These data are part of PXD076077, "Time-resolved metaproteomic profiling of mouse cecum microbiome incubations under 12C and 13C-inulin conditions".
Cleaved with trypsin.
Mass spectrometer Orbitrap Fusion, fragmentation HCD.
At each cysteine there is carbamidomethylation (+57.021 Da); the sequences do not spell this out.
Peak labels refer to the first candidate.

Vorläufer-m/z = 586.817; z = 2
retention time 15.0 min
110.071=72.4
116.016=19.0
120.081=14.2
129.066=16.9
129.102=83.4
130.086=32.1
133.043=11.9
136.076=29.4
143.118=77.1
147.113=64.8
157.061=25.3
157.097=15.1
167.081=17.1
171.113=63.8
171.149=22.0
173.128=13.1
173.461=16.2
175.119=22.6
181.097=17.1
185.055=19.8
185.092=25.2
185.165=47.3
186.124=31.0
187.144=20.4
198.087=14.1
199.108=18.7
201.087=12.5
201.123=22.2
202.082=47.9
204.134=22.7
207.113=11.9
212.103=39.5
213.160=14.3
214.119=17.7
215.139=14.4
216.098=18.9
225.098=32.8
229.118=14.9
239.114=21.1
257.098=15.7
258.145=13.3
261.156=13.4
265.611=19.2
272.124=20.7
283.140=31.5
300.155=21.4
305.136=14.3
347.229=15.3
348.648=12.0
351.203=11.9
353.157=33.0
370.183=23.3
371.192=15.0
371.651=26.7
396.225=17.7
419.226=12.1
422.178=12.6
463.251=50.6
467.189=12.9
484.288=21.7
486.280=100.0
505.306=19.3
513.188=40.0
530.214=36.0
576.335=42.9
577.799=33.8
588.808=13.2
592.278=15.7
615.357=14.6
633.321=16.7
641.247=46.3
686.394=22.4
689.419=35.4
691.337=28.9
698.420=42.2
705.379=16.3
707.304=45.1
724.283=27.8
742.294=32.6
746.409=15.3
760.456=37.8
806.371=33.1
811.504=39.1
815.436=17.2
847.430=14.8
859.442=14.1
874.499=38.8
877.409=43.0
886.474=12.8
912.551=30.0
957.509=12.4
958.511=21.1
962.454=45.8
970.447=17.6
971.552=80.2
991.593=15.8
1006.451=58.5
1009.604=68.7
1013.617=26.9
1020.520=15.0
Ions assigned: 147.11 -> y1, 463.25 -> y4, 576.34 -> y5, 689.42 -> y6, 760.46 -> y7, 874.50 -> y8, 971.55 -> y9, 486.28 -> y9^2, 202.08 -> b2, 129.10 -> y1-18, 130.09 -> y1-17, 258.15 -> y2-17, 185.06 -> b2-17, 467.19 -> b5-17, 283.14 -> internal PNA, 396.23 -> internal PNAL
Sequence: SNPNALISTQK
Confidence in the match: 99%
Share of listed intensity explained: 25% | Bonds covered: 7 of 10 | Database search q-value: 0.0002 | Observed mass: 1171.619 Da | Residues the ladder does not order: S1-N2, S8-Q10